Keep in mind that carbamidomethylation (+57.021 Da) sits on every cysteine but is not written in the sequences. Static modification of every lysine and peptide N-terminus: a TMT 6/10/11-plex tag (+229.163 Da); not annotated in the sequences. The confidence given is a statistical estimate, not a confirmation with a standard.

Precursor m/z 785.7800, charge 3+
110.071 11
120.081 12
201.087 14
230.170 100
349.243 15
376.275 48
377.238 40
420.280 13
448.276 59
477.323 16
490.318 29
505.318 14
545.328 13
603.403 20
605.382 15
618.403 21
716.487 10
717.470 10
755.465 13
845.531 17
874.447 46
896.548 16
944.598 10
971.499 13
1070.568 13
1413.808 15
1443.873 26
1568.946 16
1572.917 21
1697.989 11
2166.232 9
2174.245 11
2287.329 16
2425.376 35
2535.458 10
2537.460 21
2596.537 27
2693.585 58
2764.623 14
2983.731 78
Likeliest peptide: TLNSNDPVQNVVQVLEK
How sure: 0.99
Close rivals: n/a
Formula: C97[13C]8H177N25[15N]2O33; Explained intensity: 30%; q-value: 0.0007; Protein's organism: Homo sapiens; Neutral mass: 2354.318 Da; Residues whose order the peaks leave open: T1-D6, Q9-V11
Assignments: whole tag 230.170 | y1+ 376.275 | y2+ 505.318 | y3+ 618.403 | y4+ 717.470 | y5+ 845.531 | b6+ 874.447 | y6+ 944.598 | b7+ 971.499 | b8+ 1070.568

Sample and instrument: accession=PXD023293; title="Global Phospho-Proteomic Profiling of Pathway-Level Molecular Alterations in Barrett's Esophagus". The material is from Homo sapiens. Sample conditions: material: esophageal biopsy; multiplexed: Barrett's esophagus, paired adjacent normal and non-Barrett's control biopsies. Enzyme: trypsin. Instrument = Q Exactive HF-X. Processing: isotope clusters collapsed and converted to charge 1; other peaks left as measured.